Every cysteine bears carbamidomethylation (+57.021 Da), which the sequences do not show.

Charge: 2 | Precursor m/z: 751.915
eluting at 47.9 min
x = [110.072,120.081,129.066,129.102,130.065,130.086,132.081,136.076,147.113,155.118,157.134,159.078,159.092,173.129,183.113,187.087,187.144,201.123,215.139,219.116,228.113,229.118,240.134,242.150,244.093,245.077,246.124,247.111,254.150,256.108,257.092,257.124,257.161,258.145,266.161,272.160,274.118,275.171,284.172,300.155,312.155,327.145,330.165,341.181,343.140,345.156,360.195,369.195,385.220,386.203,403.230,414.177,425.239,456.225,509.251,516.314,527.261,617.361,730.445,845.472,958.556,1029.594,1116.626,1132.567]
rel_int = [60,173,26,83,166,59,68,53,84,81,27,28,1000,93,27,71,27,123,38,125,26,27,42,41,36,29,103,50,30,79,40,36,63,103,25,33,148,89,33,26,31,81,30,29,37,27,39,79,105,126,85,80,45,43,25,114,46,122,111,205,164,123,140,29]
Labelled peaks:
- 159.09: W immonium
- 845.47: y7
- 958.56: y8
- 274.12: internal SW
- 1116.63: y10
- 386.20: y3-NH3
- 1029.59: y9
- 201.12: b2
- 617.36: y5
- 516.31: y4
- 730.45: y6
- 385.22: y3-H2O
- 258.15: y2-NH3
- 246.12: internal SW-CO
- 173.13: a2
- 275.17: y2
- 403.23: y3
- 147.11: y1
- 129.10: y1-H2O
- 327.15: internal WSA-H2O
- 256.11: internal SW-H2O
- 369.20: b3-H2O
- 257.16: y2-H2O
- 130.09: y1-NH3
- 527.26: b5-H2O
- 456.23: b4-H2O
- 242.15: internal LQ
- 215.14: internal LT
- 257.12: internal QQ
- 272.16: internal SAL
- 312.16: internal DLT-H2O
- 254.15: internal SAL-H2O
- 330.17: internal DLT
- 159.08: internal SA
- 183.11: b2-H2O
- 187.14: internal LT-CO
- 229.12: internal LD
- 345.16: internal WSA
- 300.16: internal ALD
First choice: LSWSALDLTLQQK (prob. 99%)
PTMs: none; Chemical formula: C68H111N17O21; Explained intensity: 74%; Cleavages seen: 11 of 12; Source protein: Outer membrane efflux protein (VSAL_II0019, B6EQ11); Stretches of unproven order: L1-S2

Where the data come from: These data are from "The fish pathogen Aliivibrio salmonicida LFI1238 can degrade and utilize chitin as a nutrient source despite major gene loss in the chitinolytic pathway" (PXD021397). The sample derives from Aliivibrio salmonicida LFI1238. The sample: strain: LFI1238; medium: minimal medium with 1% beta-chitin as sole carbon source; time: mid-exponential phase. Cleaved with trypsin. Fragmentation by HCD; spectra measured on Q Exactive.